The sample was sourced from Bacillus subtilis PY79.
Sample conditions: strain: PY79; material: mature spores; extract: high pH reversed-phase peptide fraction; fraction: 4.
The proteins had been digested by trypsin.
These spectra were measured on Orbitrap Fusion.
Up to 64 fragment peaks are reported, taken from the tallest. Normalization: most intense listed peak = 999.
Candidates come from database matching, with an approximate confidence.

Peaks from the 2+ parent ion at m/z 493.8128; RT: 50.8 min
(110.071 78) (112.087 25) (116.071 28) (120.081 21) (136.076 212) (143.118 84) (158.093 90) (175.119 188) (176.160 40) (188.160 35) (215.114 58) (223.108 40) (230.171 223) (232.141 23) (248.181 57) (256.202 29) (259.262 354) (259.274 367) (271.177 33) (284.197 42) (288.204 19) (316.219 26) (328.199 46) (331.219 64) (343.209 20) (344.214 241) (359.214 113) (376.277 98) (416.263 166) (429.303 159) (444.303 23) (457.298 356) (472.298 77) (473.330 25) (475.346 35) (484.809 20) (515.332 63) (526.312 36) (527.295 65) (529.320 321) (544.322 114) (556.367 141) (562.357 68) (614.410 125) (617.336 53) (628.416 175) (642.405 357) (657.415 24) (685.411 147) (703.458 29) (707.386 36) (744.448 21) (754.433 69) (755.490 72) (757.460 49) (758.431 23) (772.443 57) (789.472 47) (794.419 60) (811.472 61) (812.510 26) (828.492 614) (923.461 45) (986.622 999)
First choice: [+229.1629]-ELGLLGR [99%]
Mods: a TMT 6/10/11-plex tag on the N-terminus; Formula: C41[13C]4H80N11[15N]O12; Matched intensity: 42%; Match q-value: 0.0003; Protein: tRNA uridine(34) hydroxylase (trhO, O31457); Protein positions: 32-38; Organism: Bacillus subtilis; Stretches of unproven order: none
Peaks accounted for: Imm-R-NH3 at 112.09; y1-NH3 at 158.09; y1 at 175.12; y2-NH3 at 215.11; intact tag at 230.17; y2 at 232.14; int LGL at 284.20; y3-NH3 at 328.20; a1 at 331.22; b1 at 359.21; a2 at 444.30; b2 at 472.30; parent-H2O 2+ at 484.81; y5 at 515.33; b3 at 529.32; a4 at 614.41; y6 at 628.42; b4 at 642.41; b5 at 755.49; b6 at 812.51; parent at 986.62
Likely interfering peptide: [+229.1629]-NIVESYQGALR, 3+, precursor 493.61. Ions: y2 at 288.20; y4 at 416.26; b2 at 457.30; y5 at 544.32; b3 at 556.37; b4 at 685.41; y6 at 707.39; b5 at 772.44; y7 at 794.42; y8 at 923.46